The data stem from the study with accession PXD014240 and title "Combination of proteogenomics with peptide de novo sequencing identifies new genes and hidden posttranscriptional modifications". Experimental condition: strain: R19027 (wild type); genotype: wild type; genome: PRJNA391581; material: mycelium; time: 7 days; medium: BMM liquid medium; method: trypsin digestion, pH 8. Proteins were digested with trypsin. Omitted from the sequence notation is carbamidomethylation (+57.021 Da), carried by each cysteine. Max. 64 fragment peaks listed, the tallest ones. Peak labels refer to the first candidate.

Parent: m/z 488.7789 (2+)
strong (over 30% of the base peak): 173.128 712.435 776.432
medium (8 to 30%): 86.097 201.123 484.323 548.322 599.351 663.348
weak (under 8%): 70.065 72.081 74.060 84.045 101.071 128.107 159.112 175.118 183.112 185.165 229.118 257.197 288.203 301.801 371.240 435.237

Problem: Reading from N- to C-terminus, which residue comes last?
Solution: R = arginine.

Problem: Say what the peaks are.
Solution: 175.118 = y1, 288.203 = y2, 435.237 = y3, 548.322 = y4, 663.348 = y5, 776.432 = y6, 201.123 = b2, 371.240 = y3-CH4SO, 484.323 = y4-CH4SO, 599.351 = y5-CH4SO, 712.435 = y6-CH4SO, 183.112 = b2-H2O, 74.060 = a1, 173.128 = a2, 229.118 = LD internal, 72.081 = imm(V), 86.097 = imm(L/I)

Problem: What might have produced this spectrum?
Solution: {"TVLDLM[Oxidation]LR": 0.99}

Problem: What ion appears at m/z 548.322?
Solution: That's y4 at m/z 548.322, in other words the last 4 residues (LMLR), charge 1+.

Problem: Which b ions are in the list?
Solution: b2.

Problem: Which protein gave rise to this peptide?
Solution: ATP citrate synthase (acl2, A0A8S8ZNP2), residues 374 to 381.